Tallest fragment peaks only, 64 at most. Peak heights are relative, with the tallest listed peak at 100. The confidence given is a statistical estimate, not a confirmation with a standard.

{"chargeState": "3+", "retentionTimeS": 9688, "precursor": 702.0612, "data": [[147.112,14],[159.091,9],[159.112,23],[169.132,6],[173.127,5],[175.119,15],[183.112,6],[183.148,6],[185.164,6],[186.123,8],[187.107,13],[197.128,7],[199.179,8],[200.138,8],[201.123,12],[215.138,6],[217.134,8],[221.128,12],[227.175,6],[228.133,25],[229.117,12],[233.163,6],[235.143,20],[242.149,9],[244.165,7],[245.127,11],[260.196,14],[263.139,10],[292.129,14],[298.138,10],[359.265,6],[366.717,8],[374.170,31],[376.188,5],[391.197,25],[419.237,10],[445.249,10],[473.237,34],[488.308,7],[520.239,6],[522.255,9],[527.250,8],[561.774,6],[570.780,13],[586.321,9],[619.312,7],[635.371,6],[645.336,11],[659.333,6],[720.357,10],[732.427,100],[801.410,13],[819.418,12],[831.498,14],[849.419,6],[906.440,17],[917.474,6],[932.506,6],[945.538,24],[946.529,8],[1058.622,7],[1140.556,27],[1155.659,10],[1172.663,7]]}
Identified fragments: 147.112 -> y1 +K; 260.196 -> y2 +I; 359.265 -> y3 +V; 488.308 -> y4 +E; 635.371 -> y5 +F; 732.427 -> y6 +P; 366.717 -> y6++; 831.498 -> y7 +V; 945.538 -> y8 +N; 1058.622 -> y9 +L; 1172.663 -> y10 +N; 263.139 -> b2 +VY; 391.197 -> b3 +Q; 619.312 -> b5 +ID; 720.357 -> b6 +T; 819.418 -> b7 +V; 932.506 -> b8 +I; 245.127 -> b2-H2O; 374.170 -> b3-NH3; 801.410 -> b7-H2O; 235.143 -> a2; 169.132 -> int VP-CO; 173.127 -> int TV-CO; 183.112 -> int TV-H2O; 197.128 -> int VP; 200.138 -> int IN-CO; 201.123 -> int TV; 228.133 -> int IN; 229.117 -> int ID; 242.149 -> int QI; 292.129 -> int YQ; 376.188 -> int FEV; 473.237 -> int VPFE; 520.239 -> int YQID; 586.321 -> int PFEVI
Interpretation: VYQIDTVINLNVPFEVIK
Conf.: firm, 99%
Modifications: none
Molecular formula: C99H158N22O28
Precursor error: +0.1 ppm
Intensity explained: 64%
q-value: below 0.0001
Source protein: GTP:AMP phosphotransferase AK3, mitochondrial (Ak3, Q9WTP7)
Order taken from the database: V1-Y2, I4-D5

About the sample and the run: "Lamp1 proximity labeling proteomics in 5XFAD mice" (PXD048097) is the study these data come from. The biological source of the sample is Mus musculus. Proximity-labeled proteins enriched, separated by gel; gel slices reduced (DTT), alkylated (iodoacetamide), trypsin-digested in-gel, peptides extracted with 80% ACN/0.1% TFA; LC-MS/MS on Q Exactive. The sample: treatment: proximity labeling with Lamp1 bait. Proteins were subjected to digestion with trypsin. The measurements used Q Exactive as the mass spectrometer and HCD for fragmentation.